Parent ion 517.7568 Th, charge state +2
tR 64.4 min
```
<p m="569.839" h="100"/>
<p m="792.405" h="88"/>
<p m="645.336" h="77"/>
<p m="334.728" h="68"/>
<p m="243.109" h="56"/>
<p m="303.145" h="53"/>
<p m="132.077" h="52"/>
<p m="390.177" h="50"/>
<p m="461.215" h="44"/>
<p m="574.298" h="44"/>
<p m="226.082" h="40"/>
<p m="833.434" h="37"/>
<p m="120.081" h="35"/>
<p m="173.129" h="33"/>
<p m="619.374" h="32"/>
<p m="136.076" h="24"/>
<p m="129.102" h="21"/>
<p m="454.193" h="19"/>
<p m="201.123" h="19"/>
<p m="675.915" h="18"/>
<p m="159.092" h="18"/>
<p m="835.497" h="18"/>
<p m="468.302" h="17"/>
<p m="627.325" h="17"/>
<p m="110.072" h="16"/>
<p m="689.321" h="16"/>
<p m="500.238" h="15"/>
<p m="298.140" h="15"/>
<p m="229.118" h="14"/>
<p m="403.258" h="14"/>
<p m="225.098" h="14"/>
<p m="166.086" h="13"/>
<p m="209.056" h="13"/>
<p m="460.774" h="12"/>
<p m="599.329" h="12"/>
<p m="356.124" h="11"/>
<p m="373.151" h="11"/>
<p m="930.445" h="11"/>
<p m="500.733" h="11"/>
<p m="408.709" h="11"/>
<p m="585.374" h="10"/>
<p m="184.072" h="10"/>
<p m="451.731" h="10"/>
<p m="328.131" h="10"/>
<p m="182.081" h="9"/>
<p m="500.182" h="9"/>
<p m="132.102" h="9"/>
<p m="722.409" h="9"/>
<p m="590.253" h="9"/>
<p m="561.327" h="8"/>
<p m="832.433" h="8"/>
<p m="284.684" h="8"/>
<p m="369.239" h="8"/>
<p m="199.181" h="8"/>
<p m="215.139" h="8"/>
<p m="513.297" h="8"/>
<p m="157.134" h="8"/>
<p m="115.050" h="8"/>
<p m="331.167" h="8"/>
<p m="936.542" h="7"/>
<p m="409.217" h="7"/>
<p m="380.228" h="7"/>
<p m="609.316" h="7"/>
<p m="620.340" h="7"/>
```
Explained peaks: {"166.086": "y(1) +F", "303.145": "y(2) +H", "792.405": "y(7)", "243.109": "b(2) +NQ", "390.177": "b(3) +F", "461.215": "b(4) +A", "574.298": "b(5) +L", "645.336": "b(6) +A", "451.731": "y(8)-H2O²⁺", "225.098": "b(2)-H2O", "226.082": "b(2)-NH3", "373.151": "b(3)-NH3", "627.325": "b(6)-H2O", "409.217": "internal LASH", "110.072": "immonium H", "120.081": "immonium F"}
Plausible peptides:
* NQFALASHF [99%]
Modifications: none
Formula: C48H67N13O13
Calculated monoisotopic mass: 1033.4981 Da
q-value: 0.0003
Protein: Ethanolamine kinase 1 (ETNK1, Q9HBU6)
Taxon: Homo sapiens
Measured neutral mass: 1033.499 Da
Order not shown by the fragments: N1-Q2

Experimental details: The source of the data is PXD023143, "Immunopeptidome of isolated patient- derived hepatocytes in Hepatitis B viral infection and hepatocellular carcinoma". Source species: Homo sapiens. Experimental condition: extract: HLA-I bound peptides (immunoprecipitation). Take into account that no protease digestion was applied to these peptides. MS2 spectra: HCD, acquired on Orbitrap Fusion Lumos.